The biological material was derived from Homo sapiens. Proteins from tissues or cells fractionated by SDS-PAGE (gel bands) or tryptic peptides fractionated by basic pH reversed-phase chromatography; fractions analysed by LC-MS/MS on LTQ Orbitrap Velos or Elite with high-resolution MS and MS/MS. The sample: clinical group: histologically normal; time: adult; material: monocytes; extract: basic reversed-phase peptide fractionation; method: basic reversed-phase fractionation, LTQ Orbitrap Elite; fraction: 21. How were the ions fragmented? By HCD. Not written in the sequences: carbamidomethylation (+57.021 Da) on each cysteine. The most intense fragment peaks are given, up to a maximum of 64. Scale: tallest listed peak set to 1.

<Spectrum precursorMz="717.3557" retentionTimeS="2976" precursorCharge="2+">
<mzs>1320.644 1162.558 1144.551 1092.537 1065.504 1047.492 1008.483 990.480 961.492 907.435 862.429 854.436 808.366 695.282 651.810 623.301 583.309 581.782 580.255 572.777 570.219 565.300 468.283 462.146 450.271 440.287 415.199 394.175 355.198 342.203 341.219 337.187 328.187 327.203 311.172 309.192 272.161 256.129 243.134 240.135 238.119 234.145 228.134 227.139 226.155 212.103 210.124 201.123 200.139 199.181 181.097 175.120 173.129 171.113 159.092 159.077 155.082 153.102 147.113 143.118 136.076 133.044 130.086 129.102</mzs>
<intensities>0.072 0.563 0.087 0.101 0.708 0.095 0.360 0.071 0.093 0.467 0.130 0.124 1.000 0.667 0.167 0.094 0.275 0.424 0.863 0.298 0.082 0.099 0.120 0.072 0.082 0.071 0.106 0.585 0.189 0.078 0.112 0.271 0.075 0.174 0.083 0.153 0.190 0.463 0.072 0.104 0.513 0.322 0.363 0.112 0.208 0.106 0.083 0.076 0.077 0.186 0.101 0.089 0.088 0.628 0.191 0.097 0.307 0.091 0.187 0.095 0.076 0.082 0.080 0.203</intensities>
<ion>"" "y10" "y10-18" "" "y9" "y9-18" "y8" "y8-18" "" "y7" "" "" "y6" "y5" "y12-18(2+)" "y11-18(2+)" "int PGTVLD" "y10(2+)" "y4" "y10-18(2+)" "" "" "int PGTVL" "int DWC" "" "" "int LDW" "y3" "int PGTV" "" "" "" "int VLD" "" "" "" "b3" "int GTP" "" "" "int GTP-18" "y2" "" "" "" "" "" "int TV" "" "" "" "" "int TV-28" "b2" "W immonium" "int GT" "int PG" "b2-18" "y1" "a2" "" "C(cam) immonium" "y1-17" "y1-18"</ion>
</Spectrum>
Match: IGTPGTVLDWCSK (0.99)
PTMs: only the fixed ones; Theoretical neutral mass: 1432.7021 Da; Bonds covered: 11 of 12; Order not fixed by the main ion series: I1-G2